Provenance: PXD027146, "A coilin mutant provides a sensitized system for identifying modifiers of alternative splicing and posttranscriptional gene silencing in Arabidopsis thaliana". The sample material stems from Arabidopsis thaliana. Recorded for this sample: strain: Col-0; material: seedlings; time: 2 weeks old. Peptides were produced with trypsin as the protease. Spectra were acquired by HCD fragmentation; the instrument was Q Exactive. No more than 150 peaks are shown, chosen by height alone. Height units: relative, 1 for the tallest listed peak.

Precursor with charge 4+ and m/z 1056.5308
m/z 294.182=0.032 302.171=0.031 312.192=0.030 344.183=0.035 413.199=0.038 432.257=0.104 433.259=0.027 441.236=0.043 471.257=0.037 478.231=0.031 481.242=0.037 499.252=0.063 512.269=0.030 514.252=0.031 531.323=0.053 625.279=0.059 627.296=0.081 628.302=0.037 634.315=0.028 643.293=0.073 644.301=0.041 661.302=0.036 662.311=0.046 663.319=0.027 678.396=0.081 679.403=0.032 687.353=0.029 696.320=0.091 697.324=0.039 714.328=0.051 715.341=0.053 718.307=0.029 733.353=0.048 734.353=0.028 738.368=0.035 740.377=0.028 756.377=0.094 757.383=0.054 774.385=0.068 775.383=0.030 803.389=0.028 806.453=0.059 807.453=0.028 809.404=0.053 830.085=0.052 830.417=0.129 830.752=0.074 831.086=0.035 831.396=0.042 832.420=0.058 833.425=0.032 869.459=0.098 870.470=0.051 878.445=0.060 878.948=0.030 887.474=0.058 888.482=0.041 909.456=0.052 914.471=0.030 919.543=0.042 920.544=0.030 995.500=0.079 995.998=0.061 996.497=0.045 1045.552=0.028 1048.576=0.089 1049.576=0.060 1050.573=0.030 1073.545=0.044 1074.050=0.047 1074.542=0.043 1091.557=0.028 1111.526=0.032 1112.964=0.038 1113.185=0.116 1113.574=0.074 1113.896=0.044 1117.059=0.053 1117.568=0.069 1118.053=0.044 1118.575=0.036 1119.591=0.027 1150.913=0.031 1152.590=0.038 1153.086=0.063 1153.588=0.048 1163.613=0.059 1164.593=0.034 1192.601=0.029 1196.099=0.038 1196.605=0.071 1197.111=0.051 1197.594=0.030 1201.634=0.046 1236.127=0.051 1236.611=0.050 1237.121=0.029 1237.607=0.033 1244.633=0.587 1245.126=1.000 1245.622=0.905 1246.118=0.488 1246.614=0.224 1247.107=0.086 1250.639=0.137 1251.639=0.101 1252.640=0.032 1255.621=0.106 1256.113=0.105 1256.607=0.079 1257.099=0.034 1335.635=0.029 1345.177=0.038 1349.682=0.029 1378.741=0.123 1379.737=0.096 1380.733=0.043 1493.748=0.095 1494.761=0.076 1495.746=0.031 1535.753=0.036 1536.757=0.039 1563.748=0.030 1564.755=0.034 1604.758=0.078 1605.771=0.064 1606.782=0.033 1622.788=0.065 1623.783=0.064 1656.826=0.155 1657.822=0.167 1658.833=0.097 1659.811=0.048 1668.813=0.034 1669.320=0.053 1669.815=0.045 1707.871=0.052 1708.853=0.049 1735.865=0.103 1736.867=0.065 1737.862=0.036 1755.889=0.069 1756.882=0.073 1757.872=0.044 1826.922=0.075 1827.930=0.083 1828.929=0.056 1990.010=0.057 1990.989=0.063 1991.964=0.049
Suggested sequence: SLTETELLPITEADSIPSASGVYAVYDKSDELQFVGISR with a sodium ion in place of a proton (+21.982 Da) (unlocalised) (prob. 0.90)
Neutral mass: 4222.094 Da
Labelled peaks: y4 at 432.257 | y5 at 531.323 | y6 at 678.396 | y7 at 806.453 | y8 at 919.543 | y9 at 1048.576 | y10 at 1163.613 | y11 at 1250.639 | y12 at 1378.741 | y13 at 1493.748 | y14 at 1656.826 | y15 at 1755.889 | y15^2+ at 878.445 | y16 at 1826.922 | y17 at 1990.010 | y17^2+ at 995.500 | y19^2+ at 1073.545 | y20^2+ at 1117.059 | y21^2+ at 1152.590 | y22^2+ at 1196.099 | y23^2+ at 1244.633 | y23^3+ at 830.085 | y29^2+ at 1563.748 | y31^2+ at 1668.813 | b3 at 302.171 | b6 at 661.302 | b7 at 774.385 | b8 at 887.474 | b12 at 1349.682 | b14 at 1535.753 | b15 at 1622.788 | b16 at 1735.865 | b19 at 1990.989 | y13-H2O^2+ at 738.368 | y23-NH3^2+ at 1236.127 | y31-H2O^2+ at 1659.811 | b4-H2O at 413.199 | b5-H2O at 514.252 | b6-H2O at 643.293 | b7-H2O at 756.377 | b8-H2O at 869.459 | b15-H2O at 1604.758 | a16 at 1707.871 | internal PIT-H2O at 294.182 | internal PIT at 312.192 | internal LTE at 344.183 | internal PSASGV at 499.252 | y4 M+1 at 433.259 | b6-H2O M+1 at 644.301 | y6 M+1 at 679.403 | b7-H2O M+1 at 757.383 | b7 M+1 at 775.383 | y7 M+1 at 807.453 | y23^3+ M+1 at 830.417 | y23^3+ M+2 at 830.752 | y23^3+ M+3 at 831.086 | b8-H2O M+1 at 870.470 | y15^2+ M+1 at 878.948 | b8 M+1 at 888.482 | y8 M+1 at 920.544 | y17^2+ M+1 at 995.998 | y17^2+ M+2 at 996.497 | y9 M+1 at 1049.576 | y9 M+2 at 1050.573 | y19^2+ M+1 at 1074.050 | y19^2+ M+2 at 1074.542 | y20^2+ M+1 at 1117.568 | y21^2+ M+1 at 1153.086 | y21^2+ M+2 at 1153.588 | y22^2+ M+1 at 1196.605 | y22^2+ M+2 at 1197.111 | y23^2+ M+1 at 1245.126 | y23^2+ M+2 at 1245.622 | y23^2+ M+3 at 1246.118 | y11 M+1 at 1251.639 | y11 M+2 at 1252.640 | y12 M+1 at 1379.737 | y12 M+2 at 1380.733 | y13 M+1 at 1494.761 | b14 M+1 at 1536.757 | b15-H2O M+1 at 1605.771 | b15-H2O M+2 at 1606.782 | b15 M+1 at 1623.783 | y14 M+1 at 1657.822 | y14 M+2 at 1658.833 | y31^2+ M+1 at 1669.320 | y31^2+ M+2 at 1669.815 | b16 M+1 at 1736.867 | b16 M+2 at 1737.862 | y15 M+1 at 1756.882 | y15 M+2 at 1757.872 | y16 M+1 at 1827.930 | y16 M+2 at 1828.929